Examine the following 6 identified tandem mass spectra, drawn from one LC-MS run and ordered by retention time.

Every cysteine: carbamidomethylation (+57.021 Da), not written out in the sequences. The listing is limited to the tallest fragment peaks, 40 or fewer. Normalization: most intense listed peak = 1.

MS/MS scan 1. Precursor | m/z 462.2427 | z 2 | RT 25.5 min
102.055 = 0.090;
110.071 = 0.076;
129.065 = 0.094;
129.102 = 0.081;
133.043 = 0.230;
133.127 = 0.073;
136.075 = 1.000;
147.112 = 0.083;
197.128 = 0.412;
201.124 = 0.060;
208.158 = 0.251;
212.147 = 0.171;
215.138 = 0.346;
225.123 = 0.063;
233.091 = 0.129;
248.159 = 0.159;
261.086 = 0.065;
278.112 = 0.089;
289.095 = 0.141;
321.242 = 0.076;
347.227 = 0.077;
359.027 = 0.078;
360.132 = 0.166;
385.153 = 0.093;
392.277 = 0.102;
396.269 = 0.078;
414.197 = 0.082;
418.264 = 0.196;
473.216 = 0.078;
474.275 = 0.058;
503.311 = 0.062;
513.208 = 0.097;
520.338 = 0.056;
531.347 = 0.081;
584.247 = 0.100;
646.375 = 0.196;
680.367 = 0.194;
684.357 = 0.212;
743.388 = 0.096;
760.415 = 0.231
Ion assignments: 147.112 (y1), 248.159 (y2), 347.227 (y3), 418.264 (y4), 531.347 (y5), 646.375 (y6), 760.415 (y7), 278.112 (b2), 129.102 (y1-H2O), 201.124 (y4-NH3++), 743.388 (y7-NH3), 261.086 (b2-NH3), 414.197 (internal NDIA), 136.075 (imm. Y)
Call: YNDIAVTK
Confidence in the match: secure, 99%
Competing matches: none in contention
Elemental formula: C41H66N10O14 | Calculated monoisotopic mass: 922.4760 Da | Precursor mass error: -5.6 ppm | Protein's organism: Homo sapiens | Measured neutral mass: 922.471 Da

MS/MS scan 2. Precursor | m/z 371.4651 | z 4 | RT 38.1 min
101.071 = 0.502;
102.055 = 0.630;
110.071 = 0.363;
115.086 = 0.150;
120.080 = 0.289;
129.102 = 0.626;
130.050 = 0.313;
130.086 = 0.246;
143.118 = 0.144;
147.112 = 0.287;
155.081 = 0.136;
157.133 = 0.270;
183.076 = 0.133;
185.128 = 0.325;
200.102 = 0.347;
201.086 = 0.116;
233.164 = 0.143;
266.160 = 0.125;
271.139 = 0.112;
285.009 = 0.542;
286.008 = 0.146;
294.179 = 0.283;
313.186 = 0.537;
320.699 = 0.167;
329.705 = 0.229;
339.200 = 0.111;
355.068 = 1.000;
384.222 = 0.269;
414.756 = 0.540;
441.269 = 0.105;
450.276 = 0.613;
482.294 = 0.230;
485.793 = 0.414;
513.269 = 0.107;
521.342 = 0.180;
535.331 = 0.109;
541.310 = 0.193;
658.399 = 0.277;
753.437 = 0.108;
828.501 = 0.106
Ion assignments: 147.112 (y1), 294.179 (y2), 521.342 (y4), 658.399 (y5), 329.705 (y5++), 828.501 (y7), 414.756 (y7++), 450.276 (y8++), 485.793 (y9++), 185.128 (b2), 313.186 (b3), 384.222 (b4), 513.269 (b5), 129.102 (y1-H2O), 130.086 (y1-NH3), 541.310 (y10-H2O++), 157.133 (a2), 183.076 (internal AE-H2O), 200.102 (internal AQ), 201.086 (internal AE), 266.160 (internal HK), 271.139 (internal AQA), 101.071 (imm. Q), 102.055 (imm. E), 110.071 (imm. H), 120.080 (imm. F)
Call: LAQAEAAGLHKVFK
Confidence in the match: secure, 99%
Competing matches: none in contention
Elemental formula: C68H111N19O18 | Calculated monoisotopic mass: 1481.8354 Da | Precursor mass error: -2.8 ppm | Protein's organism: Homo sapiens | Measured neutral mass: 1481.831 Da

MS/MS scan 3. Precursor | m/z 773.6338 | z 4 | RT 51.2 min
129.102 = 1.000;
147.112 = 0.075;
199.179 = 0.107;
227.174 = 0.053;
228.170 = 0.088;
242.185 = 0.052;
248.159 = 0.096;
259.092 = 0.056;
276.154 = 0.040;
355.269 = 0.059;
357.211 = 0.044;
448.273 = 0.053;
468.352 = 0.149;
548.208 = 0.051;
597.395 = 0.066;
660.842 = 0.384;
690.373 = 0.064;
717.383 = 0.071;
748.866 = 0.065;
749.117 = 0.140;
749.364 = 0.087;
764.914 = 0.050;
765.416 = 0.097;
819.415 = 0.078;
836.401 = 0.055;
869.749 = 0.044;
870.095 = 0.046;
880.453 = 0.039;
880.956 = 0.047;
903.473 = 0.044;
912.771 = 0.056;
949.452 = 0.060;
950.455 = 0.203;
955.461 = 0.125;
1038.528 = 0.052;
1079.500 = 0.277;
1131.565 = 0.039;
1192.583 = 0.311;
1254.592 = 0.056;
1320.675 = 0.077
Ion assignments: 147.112 (y1), 276.154 (y2), 903.473 (y7), 880.453 (y14++), 836.401 (y20+++), 748.866 (y24++++), 228.170 (b2), 357.211 (b3), 129.102 (y1-H2O), 749.117 (y24++++ iso1), 749.364 (y24++++ iso2), 880.956 (y14++ iso1)
Call: VKEEVMDWSEVKEEKDNLEIKQEEK
Confidence in the match: probable, 90%
Competing matches: none in contention
Elemental formula: C133H215N33O49S | Calculated monoisotopic mass: 3090.5067 Da | Precursor mass error: -0.2 ppm | Protein's organism: Homo sapiens | Measured neutral mass: 3090.506 Da

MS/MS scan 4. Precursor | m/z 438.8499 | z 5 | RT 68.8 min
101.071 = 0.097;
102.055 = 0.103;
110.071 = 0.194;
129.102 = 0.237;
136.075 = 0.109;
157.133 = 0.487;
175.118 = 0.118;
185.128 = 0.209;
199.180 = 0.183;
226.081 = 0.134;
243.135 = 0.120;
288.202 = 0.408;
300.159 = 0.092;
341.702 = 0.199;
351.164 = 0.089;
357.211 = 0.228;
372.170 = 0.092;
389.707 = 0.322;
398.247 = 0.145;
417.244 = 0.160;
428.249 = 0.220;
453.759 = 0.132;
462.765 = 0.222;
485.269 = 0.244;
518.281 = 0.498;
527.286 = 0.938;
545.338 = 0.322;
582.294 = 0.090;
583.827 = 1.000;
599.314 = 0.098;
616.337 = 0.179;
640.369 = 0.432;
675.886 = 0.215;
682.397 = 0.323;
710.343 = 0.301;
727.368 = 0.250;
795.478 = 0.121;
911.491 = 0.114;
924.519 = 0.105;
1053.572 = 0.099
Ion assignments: 175.118 (y1), 288.202 (y2), 417.244 (y3), 545.338 (y4), 682.397 (y5), 341.702 (y5++), 795.478 (y6), 398.247 (y6++), 924.519 (y7), 462.765 (y7++), 1053.572 (y8), 527.286 (y8++), 583.827 (y9++), 640.369 (y10++), 675.886 (y11++), 357.211 (b3), 428.249 (b4), 485.269 (b5), 599.314 (b6), 300.159 (b6++), 727.368 (b7), 911.491 (b9), 453.759 (y7-H2O++), 518.281 (y8-H2O++), 710.343 (b7-NH3), 157.133 (internal LA-CO), 185.128 (internal LA), 243.135 (internal IE), 101.071 (imm. Q), 102.055 (imm. E), 110.071 (imm. H)
Call: KLDAGNQLALIEELHKEIR
Confidence in the match: secure, 99%
Competing matches: none in contention
Elemental formula: C96H164N28O30 | Calculated monoisotopic mass: 2189.2168 Da | Precursor mass error: -1.7 ppm | Protein's organism: Homo sapiens | Measured neutral mass: 2189.213 Da

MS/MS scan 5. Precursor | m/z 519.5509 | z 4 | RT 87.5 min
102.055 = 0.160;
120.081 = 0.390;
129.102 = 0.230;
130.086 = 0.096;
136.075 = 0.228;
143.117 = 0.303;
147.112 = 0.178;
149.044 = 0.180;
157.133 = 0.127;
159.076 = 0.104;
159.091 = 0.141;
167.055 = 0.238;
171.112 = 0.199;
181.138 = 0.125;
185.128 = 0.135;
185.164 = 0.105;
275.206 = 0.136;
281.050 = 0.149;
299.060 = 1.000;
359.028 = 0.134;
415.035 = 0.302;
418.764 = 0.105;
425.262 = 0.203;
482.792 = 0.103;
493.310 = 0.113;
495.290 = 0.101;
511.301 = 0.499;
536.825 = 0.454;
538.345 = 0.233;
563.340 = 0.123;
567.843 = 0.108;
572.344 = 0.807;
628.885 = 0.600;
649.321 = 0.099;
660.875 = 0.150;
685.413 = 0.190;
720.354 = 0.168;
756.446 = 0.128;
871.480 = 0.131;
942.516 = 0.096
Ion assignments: 147.112 (y1), 275.206 (y2), 493.310 (y9++), 536.825 (y10++), 572.344 (y11++), 628.885 (y12++), 649.321 (b6), 720.354 (b7), 129.102 (y1-H2O), 130.086 (y1-NH3), 563.340 (y11-H2O++), 102.055 (imm. E), 136.075 (imm. Y)
Call: YSAVLDAVIASAGLLRAEKK
Confidence in the match: probable, 90%
Competing matches: none in contention
Elemental formula: C93H159N25O28 | Calculated monoisotopic mass: 2074.1786 Da | Precursor mass error: -2.0 ppm | Protein's organism: Homo sapiens | Measured neutral mass: 2074.174 Da

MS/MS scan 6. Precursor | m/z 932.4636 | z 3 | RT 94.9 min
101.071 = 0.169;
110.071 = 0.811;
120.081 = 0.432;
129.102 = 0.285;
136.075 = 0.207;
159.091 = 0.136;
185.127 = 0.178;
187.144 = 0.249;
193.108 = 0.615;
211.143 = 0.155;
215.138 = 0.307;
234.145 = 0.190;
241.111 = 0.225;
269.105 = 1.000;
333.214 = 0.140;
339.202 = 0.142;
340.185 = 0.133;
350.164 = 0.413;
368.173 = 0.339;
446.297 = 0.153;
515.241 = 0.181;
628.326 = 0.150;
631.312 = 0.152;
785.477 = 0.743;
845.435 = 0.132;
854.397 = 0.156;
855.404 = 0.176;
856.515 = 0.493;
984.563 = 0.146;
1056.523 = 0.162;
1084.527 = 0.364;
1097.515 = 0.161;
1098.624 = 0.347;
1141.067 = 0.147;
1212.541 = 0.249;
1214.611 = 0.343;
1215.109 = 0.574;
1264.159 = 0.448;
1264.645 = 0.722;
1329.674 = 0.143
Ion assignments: 854.397 (y6), 1097.515 (y8), 1212.541 (y9), 1084.527 (y19++), 1141.067 (y20++), 1214.611 (y21++), 1264.159 (y22++), 1329.674 (y23++), 269.105 (b2), 368.173 (b3), 515.241 (b4), 628.326 (b5), 350.164 (b3-H2O), 241.111 (a2), 185.127 (internal LA), 110.071 (imm. H), 120.081 (imm. F), 159.091 (imm. W), 1215.109 (y21++ iso1)
Call: HMVFLGGAVLADIMKDKDNFWMTR
Confidence in the match: probable, 90%
Competing matches: none in contention
Elemental formula: C126H195N33O33S3 | Calculated monoisotopic mass: 2794.3757 Da | Precursor mass error: -2.4 ppm | Protein's organism: Homo sapiens | Measured neutral mass: 2794.369 Da

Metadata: Origin (species): Homo sapiens. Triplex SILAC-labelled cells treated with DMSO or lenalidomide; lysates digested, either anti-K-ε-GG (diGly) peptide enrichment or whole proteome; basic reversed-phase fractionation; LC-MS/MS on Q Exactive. Conditions of this sample: extract: whole proteome; method: triplex SILAC (light/medium/heavy), basic reversed-phase fractionation, Q Exactive; silac mix: light lenalidomide 1 uM, medium lenalidomide 10 uM, heavy DMSO; fraction: 13. The sample was digested using trypsin. Fragmentation by HCD.